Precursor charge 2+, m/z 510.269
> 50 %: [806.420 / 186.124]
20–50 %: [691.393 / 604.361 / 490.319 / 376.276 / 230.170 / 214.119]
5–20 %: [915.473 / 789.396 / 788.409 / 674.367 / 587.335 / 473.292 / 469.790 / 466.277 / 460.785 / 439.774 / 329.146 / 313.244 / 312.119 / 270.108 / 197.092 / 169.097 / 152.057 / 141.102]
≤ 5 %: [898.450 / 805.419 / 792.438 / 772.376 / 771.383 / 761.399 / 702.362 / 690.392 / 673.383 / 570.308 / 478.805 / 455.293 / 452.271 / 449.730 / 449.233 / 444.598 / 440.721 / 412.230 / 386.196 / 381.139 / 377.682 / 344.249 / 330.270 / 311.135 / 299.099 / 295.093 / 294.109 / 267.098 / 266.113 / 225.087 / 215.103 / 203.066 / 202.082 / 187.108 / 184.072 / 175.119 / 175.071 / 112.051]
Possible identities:
1. NVDSNNK(+229.16) 99%
Modified residues: a TMT 6/10/11-plex tag on K7 | Molecular formula: C38[13C]4H71N12[15N]O16 | Monoisotopic mass: 1018.5246 Da | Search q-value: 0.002 | From protein: DNA-dependent protein kinase catalytic subunit (PRKDC, P78527) | Position in protein: 351-357 | Taxon: Homo sapiens | Observed mass: 1018.523 Da | Residues the ladder does not order: N1-V2
Peak annotations:
mz,ion
376.276,y1 +K(+229.16)
490.319,y2 +N
604.361,y3 +N
691.393,y4 +S
806.420,y5 +D
214.119,b2 +NV
329.146,b3 +D
473.292,y2-NH3
587.335,y3-NH3
673.383,y4-H2O
674.367,y4-NH3
788.409,y5-H2O
789.396,y5-NH3
197.092,b2-NH3
311.135,b3-H2O
312.119,b3-NH3
186.124,a2
175.071,int. DS-CO
184.072,int. SN-H2O
187.108,int. VD-CO
202.082,int. SN
203.066,int. DS
215.103,int. VD
230.170,tag ion

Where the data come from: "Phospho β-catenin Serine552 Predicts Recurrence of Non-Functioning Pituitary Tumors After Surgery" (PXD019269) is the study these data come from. Source organism: Homo sapiens. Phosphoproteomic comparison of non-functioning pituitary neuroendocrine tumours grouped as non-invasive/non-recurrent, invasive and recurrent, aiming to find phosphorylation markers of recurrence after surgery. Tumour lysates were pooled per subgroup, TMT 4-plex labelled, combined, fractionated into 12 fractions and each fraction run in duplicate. SDS lysis of frozen tumour tissue, pooling per subgroup, trypsin digestion, TMT 4-plex labelling, basic pH RP fractionation into 12 fractions, TiO2 phosphopeptide enrichment; nanoLC-MS/MS on Orbitrap Fusion/Velos, HCD, data-dependent. Sample details: material: pituitary tumour tissue; clinical group: non-functioning pituitary tumour; extract: TiO2 phosphopeptide enrichment; tmt channels: non-invasive/non-recurrent (126), invasive (127, 129), recurrent (130); fraction: bRPLC fraction 2. Proteolysis: trypsin. Peptide fragmentation: HCD.